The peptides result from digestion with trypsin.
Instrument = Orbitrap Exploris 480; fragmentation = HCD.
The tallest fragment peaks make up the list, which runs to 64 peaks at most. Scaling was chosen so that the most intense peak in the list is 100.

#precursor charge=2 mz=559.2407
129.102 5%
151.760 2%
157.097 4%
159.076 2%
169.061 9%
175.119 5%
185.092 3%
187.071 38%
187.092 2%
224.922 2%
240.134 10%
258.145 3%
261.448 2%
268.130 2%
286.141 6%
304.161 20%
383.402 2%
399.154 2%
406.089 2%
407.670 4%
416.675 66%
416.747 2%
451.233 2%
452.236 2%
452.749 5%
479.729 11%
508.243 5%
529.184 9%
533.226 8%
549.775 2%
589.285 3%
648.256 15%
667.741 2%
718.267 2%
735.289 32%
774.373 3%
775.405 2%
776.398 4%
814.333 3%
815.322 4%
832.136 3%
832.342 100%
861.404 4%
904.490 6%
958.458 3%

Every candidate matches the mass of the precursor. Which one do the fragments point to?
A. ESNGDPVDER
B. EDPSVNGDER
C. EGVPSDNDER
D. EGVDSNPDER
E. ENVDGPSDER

C - EGVPSDNDER.

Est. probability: 99%
Peak identities: 832.342 y7, 416.675 y7^2+, 187.071 b2, 735.289 y6, 304.161 y2, 648.256 y5, 169.061 b2-H2O, 529.184 int. PSDND, 533.226 y4, 286.141 b3, 129.102 int. GV-CO, 175.119 y1, 157.097 int. GV, 407.670 y7-H2O^2+, 815.322 y7-NH3, 258.145 a3, 185.092 int. PS, 718.267 y6-NH3, 268.130 b3-H2O, 159.076 a2